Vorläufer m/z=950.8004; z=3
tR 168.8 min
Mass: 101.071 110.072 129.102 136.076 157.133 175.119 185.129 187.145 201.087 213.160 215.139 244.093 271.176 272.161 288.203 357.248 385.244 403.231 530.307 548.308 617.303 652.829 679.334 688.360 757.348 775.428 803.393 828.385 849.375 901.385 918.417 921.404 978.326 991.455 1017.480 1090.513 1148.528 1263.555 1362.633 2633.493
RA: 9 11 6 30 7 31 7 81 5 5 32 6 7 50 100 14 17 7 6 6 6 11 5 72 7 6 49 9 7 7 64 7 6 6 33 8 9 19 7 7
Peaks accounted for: 175.119 is y(1) | 288.203 is y(2) | 403.231 is y(3) | 688.360 is y(6) | 803.393 is y(7) | 918.417 is y(8) | 1017.480 is y(9) | 1148.528 is y(10) | 1263.555 is y(11) | 1362.633 is y(12) | 215.139 is b(2) | 272.161 is b(3) | 385.244 is b(4) | 548.308 is b(5) | 652.829 is b(12)^2+ | 271.176 is y(2)-NH3 | 901.385 is y(8)-NH3 | 187.145 is a(2) | 357.248 is a(4) | 157.133 is internal AL-CO | 185.129 is internal AL | 201.087 is internal EA | 213.160 is internal LV | 244.093 is internal DQ | 101.071 is Imm-Q | 136.076 is Imm-Y
Top candidate: TLGLYGKDQQEAALVDMVN[Deamidated]DGVEDLR, 99%
Modified residues: deamidation on N19
Molecular formula: C121H196N32O45S
Calculated monoisotopic mass: 2849.3753 Da
Precursor mass error: +1.4 ppm
Cleavages seen: 15 of 25
Protein match: Glutathione S-transferase P (GSTP1, P09211)
Residues: 76-101
Measured neutral mass: 2849.379 Da
Order not shown by the fragments: T1-L2, G6-A12, A13-L14, G21-E23

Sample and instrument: The sample under study is from Homo sapiens. Experimental condition: strain: HUVEC (primary human umbilical vein endothelial cells); material: endothelial cells; extract: cytoplasmic protein fraction; treatment: untreated control; method: Q Exactive, data-dependent acquisition, label-free. The digest was prepared with trypsin. How were the ions fragmented? By HCD.